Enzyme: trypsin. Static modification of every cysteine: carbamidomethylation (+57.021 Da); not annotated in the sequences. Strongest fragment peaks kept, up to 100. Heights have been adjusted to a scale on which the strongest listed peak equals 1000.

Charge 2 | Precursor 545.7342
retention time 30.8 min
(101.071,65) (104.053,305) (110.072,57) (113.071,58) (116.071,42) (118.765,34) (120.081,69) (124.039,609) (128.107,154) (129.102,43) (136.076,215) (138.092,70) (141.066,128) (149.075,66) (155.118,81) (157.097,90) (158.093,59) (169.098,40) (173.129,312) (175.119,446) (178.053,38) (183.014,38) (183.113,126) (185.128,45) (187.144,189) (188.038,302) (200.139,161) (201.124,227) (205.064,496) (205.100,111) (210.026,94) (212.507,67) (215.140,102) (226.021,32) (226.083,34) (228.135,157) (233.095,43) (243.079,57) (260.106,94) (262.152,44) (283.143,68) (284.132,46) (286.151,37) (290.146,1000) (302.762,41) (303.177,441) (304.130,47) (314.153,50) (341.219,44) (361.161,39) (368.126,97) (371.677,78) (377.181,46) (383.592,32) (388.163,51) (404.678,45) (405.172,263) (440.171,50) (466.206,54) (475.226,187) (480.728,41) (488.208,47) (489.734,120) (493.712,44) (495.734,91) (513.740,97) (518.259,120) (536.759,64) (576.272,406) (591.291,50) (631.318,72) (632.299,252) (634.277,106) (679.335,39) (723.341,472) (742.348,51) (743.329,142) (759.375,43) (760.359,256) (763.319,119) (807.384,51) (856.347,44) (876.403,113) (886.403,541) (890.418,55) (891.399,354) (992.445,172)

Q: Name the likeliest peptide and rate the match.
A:
* GM[Oxidation]YFTGDGAR (confident, 99%)

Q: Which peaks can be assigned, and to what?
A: 175.119 (y1); 303.177 (y3); 475.226 (y5); 576.272 (y6); 723.341 (y7); 886.403 (y8); 205.064 (b2); 368.126 (b3); 158.093 (y1-NH3); 286.151 (y3-NH3); 141.066 (b2-CH4SO); 304.130 (b3-CH4SO); 104.053 (immonium M); 120.081 (immonium F); 136.076 (immonium Y)